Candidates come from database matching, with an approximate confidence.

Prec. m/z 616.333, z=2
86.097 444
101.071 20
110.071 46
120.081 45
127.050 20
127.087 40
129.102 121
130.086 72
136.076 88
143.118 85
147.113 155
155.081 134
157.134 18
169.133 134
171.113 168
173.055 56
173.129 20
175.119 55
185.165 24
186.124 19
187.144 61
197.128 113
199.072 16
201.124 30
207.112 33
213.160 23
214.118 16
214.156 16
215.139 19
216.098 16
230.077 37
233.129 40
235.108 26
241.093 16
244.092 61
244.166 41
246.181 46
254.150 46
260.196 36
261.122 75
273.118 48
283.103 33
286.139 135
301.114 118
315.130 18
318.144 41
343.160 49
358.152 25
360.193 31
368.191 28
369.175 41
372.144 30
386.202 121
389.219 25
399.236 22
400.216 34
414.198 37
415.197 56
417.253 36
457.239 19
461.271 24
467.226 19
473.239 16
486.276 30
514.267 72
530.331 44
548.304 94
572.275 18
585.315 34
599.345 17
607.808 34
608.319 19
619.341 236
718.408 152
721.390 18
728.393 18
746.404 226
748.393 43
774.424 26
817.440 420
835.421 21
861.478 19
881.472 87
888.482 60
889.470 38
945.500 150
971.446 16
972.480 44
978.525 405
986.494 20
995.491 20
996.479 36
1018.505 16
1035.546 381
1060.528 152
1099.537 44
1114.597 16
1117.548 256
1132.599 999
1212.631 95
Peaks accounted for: [(147.11, "y1"), (260.20, "y2"), (461.27, "y4"), (548.30, "y5"), (619.34, "y6"), (718.41, "y7"), (881.47, "y8"), (978.53, "y9"), (1035.55, "y10"), (1132.60, "y11"), (197.13, "b2"), (254.15, "b3"), (514.27, "b5"), (972.48, "b10"), (129.10, "y1-H2O"), (130.09, "y1-NH3"), (1114.60, "y11-H2O"), (169.13, "a2"), (127.09, "int PG-CO"), (143.12, "int VA-CO"), (155.08, "int PG"), (171.11, "int VA"), (233.13, "int PY-CO"), (261.12, "int PY"), (318.14, "int GPY"), (360.19, "int PYV"), (415.20, "int PGPY"), (86.10, "immonium L/I"), (136.08, "immonium Y")]
First choice: VPGPYVASSNIK 99%
Mods: none
Formula: C56H90N14O17
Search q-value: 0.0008
Measured neutral mass: 1230.651 Da
Residues whose order the peaks leave open: S9-N10

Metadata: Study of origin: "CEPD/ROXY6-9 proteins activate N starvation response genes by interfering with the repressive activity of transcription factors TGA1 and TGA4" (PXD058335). The sample originates from Arabidopsis thaliana. Proximity labeling (TurboID) was used to identify proteins near the glutaredoxin-like protein ROXY9/CEPD in Arabidopsis roots, to understand how CEPDs activate nitrogen starvation response genes through TGA1/TGA4 transcription factors. Roots from UBQ10:HA2-TurboID-ROXY9 lines (cepd quadruple mutant background) and a UBQ10:HA2-TurboID control line, grown under full-nutrition or full-to-low nitrogen transfer regimes, were biotin-labeled in 4 independent experiments. Sample details: strain: Col-0; material: root; treatment: biotin 150 µM, 1 h; extract: streptavidin pull-down of biotinylated proteins. The proteins were cleaved with trypsin. The experiment used Q Exactive HF as its mass spectrometer. Multiply charged fragments may be listed at their singly charged m/z, since the data were charge-deconvoluted.